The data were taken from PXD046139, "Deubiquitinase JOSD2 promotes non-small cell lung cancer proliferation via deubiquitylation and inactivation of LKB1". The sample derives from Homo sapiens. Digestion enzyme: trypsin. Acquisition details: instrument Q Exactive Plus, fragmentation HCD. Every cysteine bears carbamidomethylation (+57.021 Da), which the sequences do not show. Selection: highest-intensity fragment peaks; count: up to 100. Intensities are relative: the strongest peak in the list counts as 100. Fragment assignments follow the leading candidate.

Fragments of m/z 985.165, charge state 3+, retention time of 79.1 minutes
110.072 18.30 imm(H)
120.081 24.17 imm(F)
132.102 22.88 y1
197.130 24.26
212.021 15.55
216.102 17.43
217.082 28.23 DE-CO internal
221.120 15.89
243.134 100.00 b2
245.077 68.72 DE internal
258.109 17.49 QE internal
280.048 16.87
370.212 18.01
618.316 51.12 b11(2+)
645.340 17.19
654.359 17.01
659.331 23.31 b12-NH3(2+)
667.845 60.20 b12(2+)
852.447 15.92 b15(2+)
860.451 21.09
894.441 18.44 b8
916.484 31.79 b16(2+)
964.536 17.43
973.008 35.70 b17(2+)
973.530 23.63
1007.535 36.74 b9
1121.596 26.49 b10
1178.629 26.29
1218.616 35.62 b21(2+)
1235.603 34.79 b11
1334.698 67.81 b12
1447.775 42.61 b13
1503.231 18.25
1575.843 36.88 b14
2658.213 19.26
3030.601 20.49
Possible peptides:
1) LELCAVHALNNVLQQQLFSQEAADEI 0.99
Mods: only the fixed ones; Explained intensity: 73%; Backbone bonds with an ion: 13 of 25; Protein: Josephin-2 (JOSD2, Q8TAC2); Organism: Homo sapiens; Neutral mass: 2952.473 Da; Termini: one end was not made by the enzyme